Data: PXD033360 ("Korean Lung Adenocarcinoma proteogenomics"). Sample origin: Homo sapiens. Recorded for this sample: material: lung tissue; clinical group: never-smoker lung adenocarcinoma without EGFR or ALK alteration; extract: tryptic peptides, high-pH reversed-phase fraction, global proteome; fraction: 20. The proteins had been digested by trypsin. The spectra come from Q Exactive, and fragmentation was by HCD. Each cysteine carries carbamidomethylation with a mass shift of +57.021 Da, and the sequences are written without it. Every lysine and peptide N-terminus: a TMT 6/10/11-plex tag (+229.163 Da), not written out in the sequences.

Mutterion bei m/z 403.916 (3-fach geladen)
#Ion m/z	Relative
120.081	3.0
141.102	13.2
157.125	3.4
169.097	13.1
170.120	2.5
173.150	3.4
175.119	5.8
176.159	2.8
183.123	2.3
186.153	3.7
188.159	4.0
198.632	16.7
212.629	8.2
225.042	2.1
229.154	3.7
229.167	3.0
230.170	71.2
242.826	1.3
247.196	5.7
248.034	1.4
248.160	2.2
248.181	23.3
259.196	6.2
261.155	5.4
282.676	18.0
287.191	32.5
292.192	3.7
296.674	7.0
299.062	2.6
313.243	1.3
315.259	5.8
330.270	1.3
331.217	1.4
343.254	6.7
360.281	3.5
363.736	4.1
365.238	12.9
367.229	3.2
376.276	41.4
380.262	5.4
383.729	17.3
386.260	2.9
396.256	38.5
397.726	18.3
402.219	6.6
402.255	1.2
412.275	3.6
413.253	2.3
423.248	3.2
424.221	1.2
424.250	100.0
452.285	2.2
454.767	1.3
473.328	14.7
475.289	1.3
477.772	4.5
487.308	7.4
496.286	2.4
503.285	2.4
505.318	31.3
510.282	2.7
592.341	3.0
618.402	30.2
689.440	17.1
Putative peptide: GHPALEK
Confidence: 0.99
Modifications: only the fixed ones; Formula: C49[13C]8H94N12[15N]2O14; Calculated monoisotopic mass: 1208.7283 Da; Matched intensity: 63%; Backbone bonds with an ion: 6 of 6; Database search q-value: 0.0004; Species: Homo sapiens; Stretches of unproven order: none
Annotation:
y1+: 376.276
y2+: 505.318
y3+: 618.402
y4+: 689.440
b1+: 287.191
b2+: 424.250
b2++: 212.629
b3++: 261.155
b4+: 592.341
b4++: 296.674
y2-H2O+: 487.308
a1+: 259.196
a2+: 396.256
int PA-CO: 141.102
int PA: 169.097
whole tag: 230.170